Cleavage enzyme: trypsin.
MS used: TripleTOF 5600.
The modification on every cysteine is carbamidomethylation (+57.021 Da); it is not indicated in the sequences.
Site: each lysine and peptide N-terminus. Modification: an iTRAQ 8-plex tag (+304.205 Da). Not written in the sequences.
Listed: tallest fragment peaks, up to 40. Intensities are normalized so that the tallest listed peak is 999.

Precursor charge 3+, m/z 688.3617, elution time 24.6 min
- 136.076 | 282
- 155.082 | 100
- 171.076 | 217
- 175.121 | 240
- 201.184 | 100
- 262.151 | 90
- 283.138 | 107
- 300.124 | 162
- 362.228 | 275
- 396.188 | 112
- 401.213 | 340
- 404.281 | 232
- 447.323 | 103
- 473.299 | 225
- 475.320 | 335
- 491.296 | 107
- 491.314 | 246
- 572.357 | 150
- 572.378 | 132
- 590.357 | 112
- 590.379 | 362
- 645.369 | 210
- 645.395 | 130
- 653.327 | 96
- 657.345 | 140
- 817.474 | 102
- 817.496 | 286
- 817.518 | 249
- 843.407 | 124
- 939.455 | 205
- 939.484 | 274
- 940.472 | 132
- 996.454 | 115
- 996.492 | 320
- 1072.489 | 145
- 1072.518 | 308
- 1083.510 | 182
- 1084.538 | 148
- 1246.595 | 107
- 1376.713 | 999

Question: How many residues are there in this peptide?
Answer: Residues: 16.

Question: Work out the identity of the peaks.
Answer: y1+ +R at 175.121, y3+ +PE at 401.213, y8+ at 939.455, y9+ +G at 996.492, y10+ +S at 1083.510, y11+ +Y at 1246.595, b1+ +V at 404.281, b2+ +S at 491.314, b3+ +V at 590.379, b5+ +VQ at 817.518, b2-H2O+ at 473.299, b3-H2O+ at 572.378, int PGQ at 283.138, imm. Y at 136.076

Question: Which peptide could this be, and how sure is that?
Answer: VSVVQYSGPGQQQPER
Estimated confidence: 99%
Other contenders: none found